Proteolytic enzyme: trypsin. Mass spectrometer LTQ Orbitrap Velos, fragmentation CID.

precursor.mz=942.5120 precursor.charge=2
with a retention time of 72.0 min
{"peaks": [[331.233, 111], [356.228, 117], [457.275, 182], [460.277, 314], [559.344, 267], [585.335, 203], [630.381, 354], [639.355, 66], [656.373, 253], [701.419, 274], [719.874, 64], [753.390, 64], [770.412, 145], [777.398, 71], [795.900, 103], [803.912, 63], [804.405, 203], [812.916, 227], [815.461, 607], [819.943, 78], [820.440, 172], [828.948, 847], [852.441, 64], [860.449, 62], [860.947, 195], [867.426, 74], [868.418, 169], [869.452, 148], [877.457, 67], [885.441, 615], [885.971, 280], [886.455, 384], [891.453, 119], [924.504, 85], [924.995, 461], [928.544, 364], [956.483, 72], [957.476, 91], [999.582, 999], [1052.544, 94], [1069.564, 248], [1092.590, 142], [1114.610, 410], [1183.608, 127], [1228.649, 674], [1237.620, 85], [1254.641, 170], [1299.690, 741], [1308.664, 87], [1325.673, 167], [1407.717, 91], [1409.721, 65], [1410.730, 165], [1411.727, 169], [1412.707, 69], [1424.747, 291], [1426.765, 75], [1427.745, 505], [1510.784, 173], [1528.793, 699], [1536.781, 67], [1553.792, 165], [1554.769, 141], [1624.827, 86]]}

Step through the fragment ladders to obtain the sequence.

Precursor record: m/z 942.5120 | charge 2+ | neutral mass 1883.009 Da.

From a start of water plus a proton (19.018), the y ions read from the C-terminal end:
y? 331.233: +312.215 = perhaps R + R
y? 460.277: +129.044 = E
y? 559.344: +99.067 = V
y? 630.381: +71.037 = A
y? 701.419: +71.038 = A
y? 815.461: +114.042 = N
y? 928.544: +113.083 = L/I
y? 999.582: +71.038 = A
y? 1114.610: +115.028 = D
y? 1228.649: +114.039 = N
y? 1299.690: +71.041 = A
y? 1427.745: +128.055 = Q
y? 1528.793: +101.048 = T
Subtract the last y ion from the whole peptide (MH+): 355.22 = a gap, not read here

b series | from N-terminus | start H+ (1.007):
b? 356.228: +355.221 = a gap, not read here
b? 457.275: +101.047 = T
b? 585.335: +128.060 = Q
b? 656.373: +71.038 = A
b? 770.412: +114.039 = N
b? 885.441: +115.029 = D
b? 956.483: +71.042 = A
b? 1069.564: +113.081 = L/I
b? 1183.608: +114.044 = N
b? 1254.641: +71.033 = A
b? 1325.673: +71.032 = A
b? 1424.747: +99.074 = V
b? 1553.792: +129.045 = E
b? 1624.827: +71.035 = A
From the final b ion to the full peptide (MH+, water subtracted): 241.18 = maybe K + L/I; order not shown

Putting the steps together: <355.221>TQANDALNAAVEA<241.18>. This is not a full sequence. I and L are not distinguished.

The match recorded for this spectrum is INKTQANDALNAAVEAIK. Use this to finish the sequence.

INK accounts for the 355.221 gap (calc. 355.222).
IK accounts for the 241.18 gap (calc. 241.179).
Whole peptide: calculated 1883.011 Da, measured 1883.009.

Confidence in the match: secure
Peak labels: 331.233: y3 | 356.228: b3 | 457.275: b4 | 460.277: y4 | 559.344: y5 | 585.335: b5 | 630.381: y6 | 656.373: b6 | 701.419: y7 | 753.390: b7-NH3 | 770.412: b7 | 777.398: b15 2+ | 803.912: b16-H2O 2+ | 804.405: b16-NH3 2+ | 812.916: b16 2+ | 815.461: y8 | 819.943: y16-H2O 2+ | 820.440: y16-NH3 2+ | 828.948: y16 2+ | 860.449: b17-H2O 2+ | 860.947: b17-NH3 2+ | 867.426: b8-H2O | 868.418: b8-NH3 | 869.452: b17 2+ | 877.457: y17-NH3 2+ | 885.441: b8 | 885.971: y17 2+ | 928.544: y9 | 956.483: b9 | 999.582: y10 | 1052.544: b10-NH3 | 1069.564: b10 | 1114.610: y11 | 1183.608: b11 | 1228.649: y12 | 1237.620: b12-NH3 | 1254.641: b12 | 1299.690: y13 | 1308.664: b13-NH3 | 1325.673: b13 | 1407.717: b14-NH3 | 1410.730: y14-NH3 | 1411.727: y14-NH3 M+1 | 1424.747: b14 | 1427.745: y14 | 1510.784: y15-H2O | 1528.793: y15 | 1553.792: b15 | 1624.827: b16